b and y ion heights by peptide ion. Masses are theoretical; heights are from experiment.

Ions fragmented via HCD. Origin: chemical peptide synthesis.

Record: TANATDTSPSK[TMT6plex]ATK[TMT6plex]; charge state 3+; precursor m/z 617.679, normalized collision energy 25
(173.092; 90) b(2)
(287.135; 180) b(3)
(358.172; 150) b(4)
(376.276; 60) y(1)
(459.220; 40) b(5)
(477.323; 60) y(2)
(545.355; 869) y(6)^2
(548.361; 80) y(3)
(574.247; 50) b(6)
(588.871; 440) y(7)^2
(639.395; 539) y(8)^2
(675.294; 40) b(7)
(696.909; 659) y(9)^2
(747.432; 999) y(10)^2
(782.951; 380) y(11)^2
(839.972; 290) y(12)^2

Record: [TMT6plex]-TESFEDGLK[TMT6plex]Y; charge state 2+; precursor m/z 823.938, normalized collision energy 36
(331.218; 370) b(1)
(460.260; 569) b(2)
(539.339; 490) y(2)
(547.292; 350) b(3)
(652.423; 110) y(3)
(694.361; 220) b(4)
(709.445; 999) y(4)
(733.401; 70) b(9)^2
(823.404; 290) b(5)
(938.430; 839) b(6)
(953.514; 100) y(6)
(995.452; 280) b(7)
(1100.583; 50) y(7)
(1108.536; 190) b(8)
(1187.615; 110) y(8)
(1316.657; 40) y(9)

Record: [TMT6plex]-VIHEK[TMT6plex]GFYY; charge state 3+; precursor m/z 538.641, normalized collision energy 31
(182.081; 143) y(1)
(290.194; 362) b(3)^2
(329.239; 154) b(1)
(345.145; 263) y(2)
(354.716; 219) b(4)^2
(442.323; 581) b(2)
(533.345; 329) b(5)^2
(561.855; 472) b(6)^2
(579.382; 208) b(3)
(586.801; 44) y(7)^2
(635.390; 999) b(7)^2
(643.343; 33) y(8)^2
(708.424; 55) b(4)
(716.921; 198) b(8)^2
(906.492; 143) y(5)
(1035.535; 132) y(6)
(1172.594; 22) y(7)

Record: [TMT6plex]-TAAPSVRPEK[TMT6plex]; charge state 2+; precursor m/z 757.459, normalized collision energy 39
(331.218; 679) b(1)
(376.276; 380) y(1)
(402.255; 809) b(2)
(473.292; 999) b(3)
(521.316; 210) y(7)^2
(569.825; 310) b(9)^2
(602.371; 849) y(3)
(657.377; 150) b(5)
(912.546; 170) b(7)
(1041.625; 889) y(7)
(1112.662; 170) y(8)
(1183.700; 519) y(9)

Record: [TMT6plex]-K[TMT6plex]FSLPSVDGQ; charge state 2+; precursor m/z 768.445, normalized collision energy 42
(147.076; 888) y(1)
(204.098; 222) y(2)
(319.125; 166) y(3)
(418.193; 83) y(4)
(516.336; 305) b(5)^2
(559.852; 749) b(6)^2
(587.428; 999) b(1)
(602.278; 83) y(6)
(609.387; 55) b(7)^2
(666.900; 277) b(8)^2
(695.411; 83) b(9)^2
(734.497; 500) b(2)
(821.529; 916) b(3)
(934.613; 444) b(4)
(1031.665; 55) b(5)
(1118.697; 83) b(6)

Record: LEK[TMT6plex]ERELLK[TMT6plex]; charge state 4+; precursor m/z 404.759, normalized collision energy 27
(243.134; 90) b(2)
(245.184; 30) y(2)^2
(300.700; 40) b(3)^2
(338.864; 40) b(6)^3
(376.276; 929) y(1)
(443.271; 50) b(5)^2
(444.297; 50) y(5)^2
(458.634; 999) y(7)^3
(489.360; 170) y(2)
(501.648; 959) y(8)^3
(507.793; 320) b(6)^2
(508.819; 150) y(6)^2
(564.335; 619) b(7)^2
(602.444; 20) y(3)

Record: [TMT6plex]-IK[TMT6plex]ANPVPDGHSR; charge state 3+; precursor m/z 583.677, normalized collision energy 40
(175.119; 420) y(1)
(262.151; 40) y(2)
(334.659; 30) y(6)^2
(343.254; 70) b(1)
(350.760; 110) b(2)^2
(386.278; 120) b(3)^2
(399.210; 20) y(3)
(443.300; 999) b(4)^2
(456.231; 699) y(4)
(491.826; 300) b(5)^2
(541.360; 260) b(6)^2
(571.258; 30) y(5)
(647.400; 70) b(8)^2
(668.311; 490) y(6)
(675.911; 30) b(9)^2
(700.512; 30) b(2)
(703.889; 30) y(11)^2
(767.379; 30) y(7)
(771.549; 20) b(3)
(864.432; 120) y(8)
(885.592; 80) b(4)
(978.475; 30) y(9)
(1049.512; 30) y(10)

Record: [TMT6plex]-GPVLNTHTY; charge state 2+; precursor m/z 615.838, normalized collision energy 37
(182.081; 90) y(1)
(283.129; 90) y(2)
(287.192; 150) b(1)
(384.244; 40) b(2)
(420.188; 80) y(3)
(474.777; 80) b(7)^2
(483.313; 699) b(3)
(525.301; 180) b(8)^2
(596.397; 719) b(4)
(710.440; 999) b(5)
(811.488; 679) b(6)
(948.546; 20) b(7)

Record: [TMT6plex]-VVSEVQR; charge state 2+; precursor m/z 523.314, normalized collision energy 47
(175.119; 999) y(1)
(303.178; 70) y(2)
(329.239; 450) b(1)
(402.246; 250) y(3)
(428.307; 320) b(2)
(515.339; 290) b(3)
(618.321; 160) y(5)
(644.382; 739) b(4)
(717.389; 160) y(6)
(743.450; 80) b(5)

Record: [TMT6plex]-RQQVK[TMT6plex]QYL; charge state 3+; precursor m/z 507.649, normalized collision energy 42
(132.102; 424) y(1)
(193.639; 246) b(1)^2
(257.669; 329) b(2)^2
(295.165; 424) y(2)
(321.698; 329) b(3)^2
(371.232; 137) b(4)^2
(386.271; 999) b(1)
(514.330; 931) b(2)
(549.861; 465) b(5)^2
(613.890; 192) b(6)^2
(642.388; 219) b(3)
(741.457; 479) b(4)
(780.482; 342) y(4)
(879.550; 96) y(5)
(1007.609; 41) y(6)
(1135.667; 82) y(7)

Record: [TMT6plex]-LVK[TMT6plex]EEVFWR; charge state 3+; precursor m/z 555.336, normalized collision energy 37
(175.119; 679) y(1)
(343.254; 250) b(1)
(361.198; 100) y(2)
(400.294; 70) b(3)^2
(442.323; 120) b(2)
(464.815; 200) b(4)^2
(508.267; 80) y(3)
(529.337; 999) b(5)^2
(578.871; 949) b(6)^2
(607.335; 250) y(4)
(611.843; 180) y(7)^2
(652.405; 779) b(7)^2
(661.377; 350) y(8)^2
(736.378; 160) y(5)
(745.445; 290) b(8)^2
(865.420; 100) y(6)
(1057.666; 30) b(5)